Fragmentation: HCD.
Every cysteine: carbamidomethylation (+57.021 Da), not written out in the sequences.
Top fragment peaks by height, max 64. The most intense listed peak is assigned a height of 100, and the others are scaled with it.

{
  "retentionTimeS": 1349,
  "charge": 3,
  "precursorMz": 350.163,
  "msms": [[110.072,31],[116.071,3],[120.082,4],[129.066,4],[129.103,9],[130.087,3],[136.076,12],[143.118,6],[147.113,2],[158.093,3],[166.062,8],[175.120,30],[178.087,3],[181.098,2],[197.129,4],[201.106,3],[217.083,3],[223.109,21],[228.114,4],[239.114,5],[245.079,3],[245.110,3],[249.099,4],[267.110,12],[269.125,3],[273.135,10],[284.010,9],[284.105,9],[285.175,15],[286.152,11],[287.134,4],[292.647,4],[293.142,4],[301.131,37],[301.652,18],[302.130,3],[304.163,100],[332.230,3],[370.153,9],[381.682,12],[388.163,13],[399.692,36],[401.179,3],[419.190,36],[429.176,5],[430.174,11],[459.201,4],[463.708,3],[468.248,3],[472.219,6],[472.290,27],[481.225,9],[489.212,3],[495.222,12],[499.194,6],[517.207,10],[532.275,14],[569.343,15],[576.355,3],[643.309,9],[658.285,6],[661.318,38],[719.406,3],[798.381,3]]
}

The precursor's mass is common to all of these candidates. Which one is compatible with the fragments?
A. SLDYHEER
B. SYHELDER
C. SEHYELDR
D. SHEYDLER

SYHELDER, candidate B.

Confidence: 0.99
Peak annotations: 304.16 [y2+], 661.32 [y5+], 301.13 [internal YH], 419.19 [y3+], 399.69 [y6++], 110.07 [imm H], 175.12 [y1+], 223.11 [a2+], 532.28 [y4+], 388.16 [b3+], 136.08 [imm Y], 267.11 [internal HE], 495.22 [internal HELD], 430.17 [internal YHE], 286.15 [y2-H2O+], 273.14 [internal YH-CO], 517.21 [b4+], 643.31 [y5-H2O+], 481.23 [y7++], 370.15 [b3-H2O+], 472.22 [y7-H2O++], 499.19 [b4-H2O+], 239.11 [internal HE-CO], 287.13 [y2-NH3+], 249.10 [internal HE-H2O], 245.08 [internal DE], 798.38 [y6+], 158.09 [y1-NH3+], 217.08 [internal DE-CO], 489.21 [a4+], 401.18 [y3-H2O+]